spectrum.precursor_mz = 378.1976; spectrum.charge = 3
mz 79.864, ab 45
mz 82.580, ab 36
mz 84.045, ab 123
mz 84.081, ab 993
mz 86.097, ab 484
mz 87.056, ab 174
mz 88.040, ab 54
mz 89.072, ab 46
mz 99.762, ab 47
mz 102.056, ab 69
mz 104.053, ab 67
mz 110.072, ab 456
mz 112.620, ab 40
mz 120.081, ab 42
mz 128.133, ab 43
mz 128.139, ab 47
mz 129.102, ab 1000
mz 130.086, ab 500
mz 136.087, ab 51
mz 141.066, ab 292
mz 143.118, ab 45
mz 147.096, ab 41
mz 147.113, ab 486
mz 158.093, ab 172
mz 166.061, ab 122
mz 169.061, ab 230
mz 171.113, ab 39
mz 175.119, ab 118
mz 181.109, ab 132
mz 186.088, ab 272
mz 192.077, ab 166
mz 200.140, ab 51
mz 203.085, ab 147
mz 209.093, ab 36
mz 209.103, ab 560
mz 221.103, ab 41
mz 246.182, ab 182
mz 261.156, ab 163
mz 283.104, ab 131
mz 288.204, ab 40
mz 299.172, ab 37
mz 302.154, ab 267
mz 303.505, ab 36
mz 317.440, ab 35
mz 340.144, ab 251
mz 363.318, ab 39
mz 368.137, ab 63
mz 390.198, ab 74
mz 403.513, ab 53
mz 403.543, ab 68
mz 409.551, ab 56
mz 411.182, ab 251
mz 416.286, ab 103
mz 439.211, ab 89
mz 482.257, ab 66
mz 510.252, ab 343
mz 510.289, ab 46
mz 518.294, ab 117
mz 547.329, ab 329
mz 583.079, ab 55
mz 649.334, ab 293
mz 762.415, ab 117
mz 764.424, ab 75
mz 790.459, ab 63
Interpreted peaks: y1 147.113, y2 261.156, y3 390.198, y4 518.294, y5 649.334, y6 762.415, b2 186.088, y1-H2O 129.102, y1-NH3 130.086, b2-NH3 169.061, a2 158.093, internal-ANL 299.172, E-H2O immonium 84.045, K-NH3 immonium 84.081, L/I immonium 86.097, N immonium 87.056, E immonium 102.056, M immonium 104.053
ID: ANANLMKENK, probability 99%
Molecular formula: C46H81N15O16S; Error: +0.3 ppm; Share of listed intensity explained: 50%; Bonds covered: 7 of 9; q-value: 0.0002; Order taken from the database: A1-N2, A3-N4

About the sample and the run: Sample from Schistosoma mansoni. Sample details: material: esophageal fragment; time: adult, 45 days after mouse infection. Digest: trypsin.